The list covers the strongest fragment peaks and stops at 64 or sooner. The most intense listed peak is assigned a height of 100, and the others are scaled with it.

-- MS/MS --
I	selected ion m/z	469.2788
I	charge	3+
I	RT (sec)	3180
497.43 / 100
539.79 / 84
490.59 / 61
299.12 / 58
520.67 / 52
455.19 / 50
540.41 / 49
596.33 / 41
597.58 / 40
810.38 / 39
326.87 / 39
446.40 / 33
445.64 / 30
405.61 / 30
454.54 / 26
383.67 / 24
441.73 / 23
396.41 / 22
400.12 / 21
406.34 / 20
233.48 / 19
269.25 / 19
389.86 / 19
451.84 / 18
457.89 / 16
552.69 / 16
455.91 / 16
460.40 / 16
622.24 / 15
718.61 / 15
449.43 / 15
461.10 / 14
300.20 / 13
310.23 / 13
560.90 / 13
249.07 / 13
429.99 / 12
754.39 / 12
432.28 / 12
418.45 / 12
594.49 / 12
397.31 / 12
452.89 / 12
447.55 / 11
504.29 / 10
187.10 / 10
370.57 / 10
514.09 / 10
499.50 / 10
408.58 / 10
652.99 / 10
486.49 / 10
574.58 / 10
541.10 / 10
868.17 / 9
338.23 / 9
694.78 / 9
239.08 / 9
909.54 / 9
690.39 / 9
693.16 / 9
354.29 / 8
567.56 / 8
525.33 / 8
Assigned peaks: 400.12 is y3+, 497.43 is y4+, 596.33 is y5+, 560.90 is y10++, 652.99 is y12++, 810.38 is b8+, 909.54 is b9+, 455.19 is b9++, 446.40 is b9-H2O++
Peptide call: TALPLNTVVPPQR
Estimated probability: 99%
Competing matches: n/a
PTMs: none
Error: +4.0 ppm
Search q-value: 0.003
Source protein: Translocon-associated protein subunit alpha (SSR1, P43307)
Protein's organism: Homo sapiens
Order not fixed by the main ion series: A2-L3, P4-V8, P11-R13

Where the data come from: The material is from Homo sapiens. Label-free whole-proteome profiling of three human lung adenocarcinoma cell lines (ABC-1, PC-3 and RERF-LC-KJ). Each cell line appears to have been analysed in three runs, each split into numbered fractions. The sample: strain: RERF-LC-KJ; material: cells; health: lung adenocarcinoma. Proteolytic enzyme: trypsin. Run on LTQ Orbitrap, fragmented with CID. The fragment scans are low resolution (about ±0.5 m/z).